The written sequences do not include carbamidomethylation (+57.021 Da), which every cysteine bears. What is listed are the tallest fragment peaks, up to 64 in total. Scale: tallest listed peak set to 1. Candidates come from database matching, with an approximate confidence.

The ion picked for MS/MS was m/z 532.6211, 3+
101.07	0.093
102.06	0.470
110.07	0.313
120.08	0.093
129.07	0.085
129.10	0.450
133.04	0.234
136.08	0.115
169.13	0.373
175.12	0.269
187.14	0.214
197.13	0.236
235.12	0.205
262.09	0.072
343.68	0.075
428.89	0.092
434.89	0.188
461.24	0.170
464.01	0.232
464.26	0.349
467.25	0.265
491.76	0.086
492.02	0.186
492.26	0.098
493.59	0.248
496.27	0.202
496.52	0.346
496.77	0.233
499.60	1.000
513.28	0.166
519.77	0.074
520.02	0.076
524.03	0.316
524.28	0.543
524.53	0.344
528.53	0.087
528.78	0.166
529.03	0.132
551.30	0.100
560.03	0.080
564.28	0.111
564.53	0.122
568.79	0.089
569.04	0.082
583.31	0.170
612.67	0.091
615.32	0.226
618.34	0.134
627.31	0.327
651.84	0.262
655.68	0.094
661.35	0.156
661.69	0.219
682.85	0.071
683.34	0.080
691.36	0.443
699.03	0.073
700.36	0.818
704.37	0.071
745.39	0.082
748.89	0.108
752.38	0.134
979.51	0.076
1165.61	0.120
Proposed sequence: VPPHSVQVHTTTHR
Confidence: 99%
Modified residues: none
Theoretical neutral mass: 1594.8328 Da
Error: +5.4 ppm
Backbone bonds with an ion: 9 of 13
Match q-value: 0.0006
Measured neutral mass: 1594.841 Da
Termini: one end was not made by the enzyme
Residues whose order the peaks leave open: S5-V6, T10-H13
Peak identities: 499.60 (y_13+++), 700.36 (y_12++), 691.36 (y_12-H2O++), 169.13 (a_2), 110.07 (H immonium), 175.12 (y_1), 467.25 (y_12+++), 651.84 (y_11++), 197.13 (b_2), 615.32 (y_5), 496.27 (y_4-H2O), 434.89 (y_11+++), 583.31 (y_10++), 752.38 (y_6), 1165.61 (y_10), 748.89 (y_13++), 101.07 (Q immonium), 745.39 (b_7), 979.51 (y_8)

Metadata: Conditions of this sample: material: tempeh; extract: SDS lysate, S-Trap tryptic peptides. Peptides were produced with trypsin as the protease. The instrument in this experiment was Orbitrap Exploris 480; ions were fragmented by HCD.